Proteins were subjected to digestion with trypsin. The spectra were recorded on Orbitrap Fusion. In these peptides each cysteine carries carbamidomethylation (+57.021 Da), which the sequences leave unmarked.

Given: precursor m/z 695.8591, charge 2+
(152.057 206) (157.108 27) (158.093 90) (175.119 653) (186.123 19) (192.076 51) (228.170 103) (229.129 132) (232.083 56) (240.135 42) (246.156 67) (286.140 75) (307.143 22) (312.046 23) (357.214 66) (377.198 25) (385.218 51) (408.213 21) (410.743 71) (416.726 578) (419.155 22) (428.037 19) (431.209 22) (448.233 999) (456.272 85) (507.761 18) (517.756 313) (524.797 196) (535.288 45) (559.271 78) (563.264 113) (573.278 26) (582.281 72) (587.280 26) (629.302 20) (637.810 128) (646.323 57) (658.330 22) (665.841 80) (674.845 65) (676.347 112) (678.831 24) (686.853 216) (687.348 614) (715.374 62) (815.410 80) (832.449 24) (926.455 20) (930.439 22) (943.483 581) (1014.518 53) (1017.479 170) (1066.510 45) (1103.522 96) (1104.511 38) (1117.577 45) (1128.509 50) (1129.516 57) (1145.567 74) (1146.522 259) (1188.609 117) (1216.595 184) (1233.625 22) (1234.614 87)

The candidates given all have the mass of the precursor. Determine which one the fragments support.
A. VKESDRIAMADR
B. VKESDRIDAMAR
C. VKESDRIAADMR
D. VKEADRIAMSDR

B.

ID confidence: 0.99
Fragment annotation:
y4	448.233
y1	175.119
p-NH3++	687.348
b8	943.483
y7++	416.726
y9++	517.756
y10-NH3	1146.522
p-H2O++	686.853
b11	1216.595
y9-NH3	1017.479
y2-NH3	229.129
y11-NH3++	637.810
a11	1188.609
y5	563.264
y6	676.347
b2	228.170
y1-NH3	158.093
y7-NH3	815.410
b5	559.271
b10	1145.567
y10++	582.281
y2	246.156
b3	357.214
b6	715.374
y11++	646.323
b9	1014.518
int. DRI	385.218
y1-H2O	157.108
b10++	573.278
y3	377.198
y7	832.449
y8-NH3	930.439
y6-H2O	658.330
y4-NH3	431.209
y7-NH3++	408.213
b8-NH3	926.455
b9++	507.761